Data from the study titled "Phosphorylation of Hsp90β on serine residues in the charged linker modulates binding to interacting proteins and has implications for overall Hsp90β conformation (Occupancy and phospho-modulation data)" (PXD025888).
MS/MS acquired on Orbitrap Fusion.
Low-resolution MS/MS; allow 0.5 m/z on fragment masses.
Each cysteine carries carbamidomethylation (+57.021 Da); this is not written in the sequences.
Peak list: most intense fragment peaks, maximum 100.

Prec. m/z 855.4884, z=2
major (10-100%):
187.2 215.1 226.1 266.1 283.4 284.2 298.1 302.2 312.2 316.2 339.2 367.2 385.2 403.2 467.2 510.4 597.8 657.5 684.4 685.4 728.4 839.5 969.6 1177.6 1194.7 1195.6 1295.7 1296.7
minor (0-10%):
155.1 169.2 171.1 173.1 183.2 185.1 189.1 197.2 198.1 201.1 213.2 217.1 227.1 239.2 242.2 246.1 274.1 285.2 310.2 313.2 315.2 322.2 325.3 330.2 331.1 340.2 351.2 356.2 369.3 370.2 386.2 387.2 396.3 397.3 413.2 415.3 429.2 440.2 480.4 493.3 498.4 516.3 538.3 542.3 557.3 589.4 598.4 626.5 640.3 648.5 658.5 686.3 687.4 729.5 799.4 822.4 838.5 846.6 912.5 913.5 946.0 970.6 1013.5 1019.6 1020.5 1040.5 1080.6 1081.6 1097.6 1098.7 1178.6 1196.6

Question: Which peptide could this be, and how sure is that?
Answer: ISTITPQIQAFNLQK(+8.01) (confidence 0.99)

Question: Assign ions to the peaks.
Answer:
mz,ion
155.1,y1
173.1,a2
183.2,b2-18
201.1,b2
266.1,y2-17
274.1,a3
283.4,y2
284.2,b3-18
302.2,b3
387.2,a4
396.3,y3
397.3,b4-18
415.3,b4
493.3,y4-17
498.4,b5-18
510.4,y4
516.3,b5
597.8,y10^2
648.5,y11^2
657.5,y5
658.5,y5+i
728.4,y6
729.5,y6+i
838.5,y7-18
839.5,y7-17
969.6,y8
970.6,y8+i
1080.6,y9-17
1081.6,y9-17+i
1097.6,y9
1098.7,y9+i
1177.6,y10-17
1178.6,y10-17+i
1194.7,y10
1195.6,y10+i
1295.7,y11

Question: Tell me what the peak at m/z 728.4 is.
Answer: m/z: 728.4 | Ion: y6 | Description: the last 6 residues (AFNLQK), charge 1+

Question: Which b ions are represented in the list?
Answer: b2, b3, b4 and b5.

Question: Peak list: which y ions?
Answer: y1, y2, y3, y4, y5, y6, y8, y9, y10 and y11.